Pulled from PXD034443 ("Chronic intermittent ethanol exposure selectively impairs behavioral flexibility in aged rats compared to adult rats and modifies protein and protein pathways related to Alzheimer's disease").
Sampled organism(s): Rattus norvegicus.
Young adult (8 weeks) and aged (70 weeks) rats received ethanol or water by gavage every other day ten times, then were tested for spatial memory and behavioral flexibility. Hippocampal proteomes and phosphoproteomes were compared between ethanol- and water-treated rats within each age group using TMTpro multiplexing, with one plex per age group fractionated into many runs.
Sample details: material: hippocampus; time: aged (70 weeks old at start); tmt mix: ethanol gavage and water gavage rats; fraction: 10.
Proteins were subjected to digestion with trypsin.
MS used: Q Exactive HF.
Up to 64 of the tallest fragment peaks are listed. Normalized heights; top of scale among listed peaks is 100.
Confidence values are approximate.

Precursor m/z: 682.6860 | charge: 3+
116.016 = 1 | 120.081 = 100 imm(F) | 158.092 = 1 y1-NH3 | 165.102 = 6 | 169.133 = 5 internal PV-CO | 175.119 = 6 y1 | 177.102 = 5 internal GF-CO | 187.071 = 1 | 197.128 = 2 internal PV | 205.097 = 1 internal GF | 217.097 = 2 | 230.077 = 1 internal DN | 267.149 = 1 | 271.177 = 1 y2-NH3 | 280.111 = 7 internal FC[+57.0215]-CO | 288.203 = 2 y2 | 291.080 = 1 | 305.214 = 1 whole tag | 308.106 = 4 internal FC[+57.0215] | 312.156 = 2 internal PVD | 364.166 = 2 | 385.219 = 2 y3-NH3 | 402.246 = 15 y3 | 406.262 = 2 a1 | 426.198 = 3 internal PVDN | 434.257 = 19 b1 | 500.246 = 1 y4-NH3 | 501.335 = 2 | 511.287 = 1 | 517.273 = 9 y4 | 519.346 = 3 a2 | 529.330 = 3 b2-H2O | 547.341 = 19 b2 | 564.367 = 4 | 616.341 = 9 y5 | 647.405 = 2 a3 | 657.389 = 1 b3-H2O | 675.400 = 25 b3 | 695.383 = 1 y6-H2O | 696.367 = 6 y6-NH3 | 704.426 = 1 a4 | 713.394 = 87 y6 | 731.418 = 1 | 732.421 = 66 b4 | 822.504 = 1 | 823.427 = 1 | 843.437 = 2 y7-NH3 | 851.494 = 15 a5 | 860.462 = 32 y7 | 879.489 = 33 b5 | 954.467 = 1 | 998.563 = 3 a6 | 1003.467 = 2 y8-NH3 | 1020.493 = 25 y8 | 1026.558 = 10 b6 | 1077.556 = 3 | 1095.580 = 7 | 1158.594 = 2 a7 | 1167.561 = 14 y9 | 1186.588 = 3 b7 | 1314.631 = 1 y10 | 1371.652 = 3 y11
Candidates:
  [+304.2071]-EIQGFFC[+57.0215]FPVDNLR	99%
Theoretical neutral mass: 2045.0365 Da
Cleavages seen: 13 of 13
Neutral mass: 2045.036 Da